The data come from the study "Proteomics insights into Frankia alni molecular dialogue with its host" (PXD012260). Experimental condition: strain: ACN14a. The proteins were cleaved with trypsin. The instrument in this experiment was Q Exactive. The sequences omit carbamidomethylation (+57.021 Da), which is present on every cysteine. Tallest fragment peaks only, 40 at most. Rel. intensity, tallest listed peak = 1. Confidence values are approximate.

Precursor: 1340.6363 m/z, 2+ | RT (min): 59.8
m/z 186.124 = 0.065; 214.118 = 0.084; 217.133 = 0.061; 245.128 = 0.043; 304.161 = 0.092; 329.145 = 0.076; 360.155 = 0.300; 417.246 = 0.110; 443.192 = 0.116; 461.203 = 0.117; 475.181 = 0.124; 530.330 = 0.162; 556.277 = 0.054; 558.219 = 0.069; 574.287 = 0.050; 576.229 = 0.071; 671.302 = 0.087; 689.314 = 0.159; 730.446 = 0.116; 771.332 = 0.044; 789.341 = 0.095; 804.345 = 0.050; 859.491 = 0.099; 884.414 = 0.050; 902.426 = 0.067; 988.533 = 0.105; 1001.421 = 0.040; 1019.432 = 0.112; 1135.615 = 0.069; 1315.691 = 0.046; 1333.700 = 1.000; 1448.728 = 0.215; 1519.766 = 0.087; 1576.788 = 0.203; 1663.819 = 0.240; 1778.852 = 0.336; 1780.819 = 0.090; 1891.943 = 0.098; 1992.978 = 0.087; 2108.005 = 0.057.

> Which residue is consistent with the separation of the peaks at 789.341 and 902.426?
gap=113.085; residue=leucine or isoleucine (L/I); residue mass=113.084

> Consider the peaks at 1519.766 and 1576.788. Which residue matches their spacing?
The two peaks differ by 57.022; this matches glycine (G), residue mass 57.021.

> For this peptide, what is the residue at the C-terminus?
Arginine, symbol R.

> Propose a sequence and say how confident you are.
NVDPFDTIDSGADPTFEESILLER
Reliability: 0.99

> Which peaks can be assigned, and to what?
y(11) 1333.700
y(16) 1778.852
internal DPF 360.155
y(15) 1663.819
y(12) 1448.728
y(14) 1576.788
y(4) 530.330
internal PFDTID 689.314
internal DPFD 475.181
internal PFDT 461.203
y(6) 730.446
y(3) 417.246
y(8) 988.533
y(7) 859.491
y(17) 1891.943
b(7) 789.341
y(2) 304.161
y(13) 1519.766
y(18) 1992.978
b(2) 214.118
b(3) 329.145
b(8) 902.426
a(2) 186.124
internal PF-CO 217.133
y(19) 2108.005
internal PFDTI 574.287
b(8)-H2O 884.414
y(11)-H2O 1315.691
b(7)-H2O 771.332
internal PF 245.128

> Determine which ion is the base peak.
m/z 1333.700: y(11), the last 11 residues (PTFEESILLER), charge 1+.